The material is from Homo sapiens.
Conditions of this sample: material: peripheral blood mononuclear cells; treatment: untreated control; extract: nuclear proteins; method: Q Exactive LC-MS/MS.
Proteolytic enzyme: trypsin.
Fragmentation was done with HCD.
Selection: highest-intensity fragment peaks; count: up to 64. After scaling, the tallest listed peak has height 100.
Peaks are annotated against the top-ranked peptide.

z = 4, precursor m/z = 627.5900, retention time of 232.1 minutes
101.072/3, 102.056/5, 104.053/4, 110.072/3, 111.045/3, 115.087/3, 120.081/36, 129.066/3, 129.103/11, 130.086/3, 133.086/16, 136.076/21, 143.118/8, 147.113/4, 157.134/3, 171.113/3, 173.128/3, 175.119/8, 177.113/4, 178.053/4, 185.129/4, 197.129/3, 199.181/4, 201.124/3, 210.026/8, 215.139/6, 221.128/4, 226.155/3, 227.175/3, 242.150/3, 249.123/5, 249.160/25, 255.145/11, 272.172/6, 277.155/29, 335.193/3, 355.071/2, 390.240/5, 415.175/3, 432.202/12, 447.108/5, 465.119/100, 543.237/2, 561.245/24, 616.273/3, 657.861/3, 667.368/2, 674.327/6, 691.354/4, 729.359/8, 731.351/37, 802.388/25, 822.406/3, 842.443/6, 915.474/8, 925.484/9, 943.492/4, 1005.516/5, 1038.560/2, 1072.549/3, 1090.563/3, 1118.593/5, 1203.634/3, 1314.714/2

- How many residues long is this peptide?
  21 residues long.

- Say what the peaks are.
  175.119 (y1); 272.172 (y2); 432.202 (y3); 561.245 (y4); 674.327 (y5); 731.351 (y6); 802.388 (y7); 915.474 (y8); 277.155 (b2); 390.240 (b3); 1005.516 (b8); 1118.593 (b9); 255.145 (y2-NH3); 415.175 (y3-NH3); 543.237 (y4-H2O); 1314.714 (b11-H2O); 657.861 (b11-H2O 2+); 249.160 (a2); 101.072 (AG-CO internal); 129.066 (AG internal); 143.118 (GI-CO internal); 157.134 (LA-CO internal); 171.113 (GI internal); 185.129 (LA internal); 197.129 (IT-H2O internal); 199.181 (LI-CO internal); 215.139 (IT internal); 221.128 (TF-CO internal); 226.155 (PK internal); 227.175 (LI internal); 242.150 (LAG internal); 249.123 (TF internal); 616.273 (PKETC(+57.02) internal); 729.359 (PKETC(+57.02)L internal); 102.056 (imm E); 120.081 (imm F); 136.076 (imm Y)

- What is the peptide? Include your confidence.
  LYLPKETC(+57.02)LITFLLAGIEC(+57.02)PR
Estimated confidence: very strong, 99%

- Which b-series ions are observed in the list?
  b2, b3, b8 and b9.

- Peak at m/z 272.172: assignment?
  Assignment for m/z 272.172: y2, i.e. the last 2 residues (PR), charge 1+.